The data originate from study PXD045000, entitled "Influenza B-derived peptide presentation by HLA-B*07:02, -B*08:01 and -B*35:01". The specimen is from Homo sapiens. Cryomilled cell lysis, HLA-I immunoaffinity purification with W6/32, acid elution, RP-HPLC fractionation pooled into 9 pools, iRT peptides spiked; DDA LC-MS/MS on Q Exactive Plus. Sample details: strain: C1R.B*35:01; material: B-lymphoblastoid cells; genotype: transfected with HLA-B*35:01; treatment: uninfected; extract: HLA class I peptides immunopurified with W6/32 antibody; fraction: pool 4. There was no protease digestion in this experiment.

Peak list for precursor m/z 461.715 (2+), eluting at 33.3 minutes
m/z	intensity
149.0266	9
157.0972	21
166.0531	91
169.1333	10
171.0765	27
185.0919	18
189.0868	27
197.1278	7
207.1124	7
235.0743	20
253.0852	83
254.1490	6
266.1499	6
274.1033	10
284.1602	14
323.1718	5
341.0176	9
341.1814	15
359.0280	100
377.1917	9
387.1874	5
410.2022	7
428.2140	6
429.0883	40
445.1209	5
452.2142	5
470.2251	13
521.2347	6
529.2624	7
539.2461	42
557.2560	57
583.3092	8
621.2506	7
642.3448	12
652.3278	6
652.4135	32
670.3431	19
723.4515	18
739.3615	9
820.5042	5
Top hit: SPVGSEISM[Oxidation] [very strong, 99%]
Calculated mass: 921.4113 Da
Intensity explained: 66%
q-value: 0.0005
Protein: Protein AF-10 (MLLT10, P55197)
Protein positions: 536-544
Species: Homo sapiens
Measured neutral mass: 921.415 Da
Residues the ladder does not order: S1-P2
Interpreted peaks: 166.0531 y1, 253.0852 y2, 557.2560 b6, 539.2461 b6-H2O, 189.0868 y2-CH4SO, 157.0972 a2, 235.0743 y2-H2O, 670.3431 b7, 185.0919 b2, 341.1814 b4, 284.1602 b3, 470.2251 int PVGSE, 642.3448 a7, 169.1333 int PV-CO, 274.1033 int GSE, 739.3615 b8-H2O, 583.3092 int PVGSEI, 621.2506 y6-H2O, 410.2022 b5-H2O, 529.2624 a6, 197.1278 int PV, 428.2140 b5, 266.1499 b3-H2O, 652.3278 b7-H2O, 254.1490 int PVG, 387.1874 int GSEI, 323.1718 b4-H2O